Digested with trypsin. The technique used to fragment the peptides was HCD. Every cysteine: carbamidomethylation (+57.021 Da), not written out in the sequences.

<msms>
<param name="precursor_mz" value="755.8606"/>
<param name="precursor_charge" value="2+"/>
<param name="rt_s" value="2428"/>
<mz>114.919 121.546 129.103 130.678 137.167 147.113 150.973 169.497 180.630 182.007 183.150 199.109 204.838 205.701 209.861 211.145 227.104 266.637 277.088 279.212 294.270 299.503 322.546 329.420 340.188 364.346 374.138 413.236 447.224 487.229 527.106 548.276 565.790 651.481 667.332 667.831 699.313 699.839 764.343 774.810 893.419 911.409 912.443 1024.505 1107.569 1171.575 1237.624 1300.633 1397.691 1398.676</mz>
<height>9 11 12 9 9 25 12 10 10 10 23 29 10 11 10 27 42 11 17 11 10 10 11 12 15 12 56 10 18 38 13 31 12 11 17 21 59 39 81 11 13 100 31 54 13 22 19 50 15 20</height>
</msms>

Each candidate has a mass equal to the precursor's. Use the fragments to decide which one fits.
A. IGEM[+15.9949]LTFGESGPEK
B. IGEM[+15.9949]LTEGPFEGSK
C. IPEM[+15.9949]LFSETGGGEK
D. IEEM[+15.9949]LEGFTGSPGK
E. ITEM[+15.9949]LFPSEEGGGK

The answer is C. The counts of b and y ions that match are 2 for A, 2 for B, 10 for C, 2 for D and 3 for E.

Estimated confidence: high
Ion assignments: y1-H2O 129.103, y1 147.113, a2 183.150, int(PE-CO) 199.109, b2 211.145, int(PE) 227.104, int(EM[+15.9949]) 277.088, b3 340.188, int(PEM[+15.9949]) 374.138, y5 447.224, b4 487.229, y6 548.276, y13++ 699.313, y8 764.343, y9-H2O 893.419, y9 911.409, y10 1024.505, b12-CH4SO 1171.575